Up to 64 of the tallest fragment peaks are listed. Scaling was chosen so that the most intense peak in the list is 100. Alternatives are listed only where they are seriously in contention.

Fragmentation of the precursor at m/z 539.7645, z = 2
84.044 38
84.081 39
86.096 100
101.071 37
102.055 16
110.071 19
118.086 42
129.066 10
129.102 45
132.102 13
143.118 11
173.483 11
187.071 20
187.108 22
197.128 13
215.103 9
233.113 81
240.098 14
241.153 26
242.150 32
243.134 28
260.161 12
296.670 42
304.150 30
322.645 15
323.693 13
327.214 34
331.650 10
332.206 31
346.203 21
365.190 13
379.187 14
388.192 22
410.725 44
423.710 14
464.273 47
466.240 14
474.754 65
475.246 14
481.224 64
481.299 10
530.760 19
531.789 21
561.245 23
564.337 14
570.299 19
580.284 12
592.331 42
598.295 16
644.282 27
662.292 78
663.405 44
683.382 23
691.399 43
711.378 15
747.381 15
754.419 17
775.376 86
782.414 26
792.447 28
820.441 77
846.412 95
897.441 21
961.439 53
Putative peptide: RM(+15.99)EQTIADV (0.80); alternatively REM(+15.99)QTIADV (0.20)
Precursor neutral mass: 1077.514 Da
Assigned peaks under the best match:
  84.04 Imm-E-H2O
  86.10 Imm-L/I
  101.07 Imm-Q
  102.06 Imm-E
  118.09 y1
  215.10 y2-H2O
  233.11 y2
  304.15 y3
  322.65 b5-H2O++
  331.65 b5++
  379.19 b6-H2O++
  388.19 b6++
  423.71 b7++
  481.22 b8++
  530.76 precursor-H2O++
  561.25 b4
  598.30 b5-CH4SO
  644.28 b5-H2O
  662.29 b5
  711.38 b6-CH4SO
  747.38 a6
  775.38 b6
  782.41 b7-CH4SO
  846.41 b7
  897.44 b8-CH4SO
  961.44 b8

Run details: The sample derives from Homo sapiens. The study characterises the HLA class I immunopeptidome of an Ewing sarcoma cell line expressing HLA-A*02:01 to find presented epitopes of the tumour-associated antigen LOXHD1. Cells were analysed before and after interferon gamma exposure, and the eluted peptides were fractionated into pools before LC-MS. Conditions of this sample: run type: fraction series; strain: SK-N-MC expressing HLA-A*02:01; material: cells; health: Ewing sarcoma; treatment: interferon gamma; dose: 100 IU/mL; time: 24 h; extract: HLA class I peptides (bb7.2 immunoprecipitation); fraction: 5. Undigested sample; no protease applied. Fragmentation by HCD; spectra measured on Orbitrap Fusion.